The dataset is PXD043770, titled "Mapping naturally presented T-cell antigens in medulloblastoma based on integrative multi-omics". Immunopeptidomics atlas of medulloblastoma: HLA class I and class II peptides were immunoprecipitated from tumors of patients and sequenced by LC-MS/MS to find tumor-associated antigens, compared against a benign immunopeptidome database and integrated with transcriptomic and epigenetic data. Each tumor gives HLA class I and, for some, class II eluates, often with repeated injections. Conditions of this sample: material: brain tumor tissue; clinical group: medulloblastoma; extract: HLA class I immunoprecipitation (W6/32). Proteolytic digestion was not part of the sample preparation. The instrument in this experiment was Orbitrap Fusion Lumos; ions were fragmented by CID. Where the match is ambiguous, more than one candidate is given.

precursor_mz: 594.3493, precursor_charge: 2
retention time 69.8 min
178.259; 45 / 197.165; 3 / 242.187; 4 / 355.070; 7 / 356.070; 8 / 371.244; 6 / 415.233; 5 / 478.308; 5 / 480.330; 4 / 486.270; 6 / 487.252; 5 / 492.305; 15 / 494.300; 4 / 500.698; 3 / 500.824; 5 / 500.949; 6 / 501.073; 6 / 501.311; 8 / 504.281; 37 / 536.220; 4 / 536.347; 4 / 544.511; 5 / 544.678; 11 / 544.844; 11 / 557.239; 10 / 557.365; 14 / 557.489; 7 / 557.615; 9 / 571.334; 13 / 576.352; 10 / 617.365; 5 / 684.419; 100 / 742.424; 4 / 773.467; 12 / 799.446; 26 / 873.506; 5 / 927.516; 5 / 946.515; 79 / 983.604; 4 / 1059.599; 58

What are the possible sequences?
- KLFDIRPIW, probability 99%

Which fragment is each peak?
415.233 is y3 +PIW, 571.334 is y4 +R, 684.419 is y5 +I, 799.446 is y6 +D, 946.515 is y7 +F, 1059.599 is y8 +L, 242.187 is b2 +KL, 504.281 is b4 +FD, 617.365 is b5 +I, 773.467 is b6 +R, 983.604 is b8 +PI, 492.305 is b8++, 371.244 is b3-H2O, 486.270 is b4-H2O, 487.252 is b4-NH3, 480.330 is int IRPI

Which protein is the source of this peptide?
General transcription factor 3C polypeptide 5 (GTF3C5, Q9Y5Q8), residues 256 to 264.

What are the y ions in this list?
y3, y4, y5, y6, y7 and y8.

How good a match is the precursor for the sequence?
That is an error of -1.9 ppm, since the calculated m/z is 594.3504.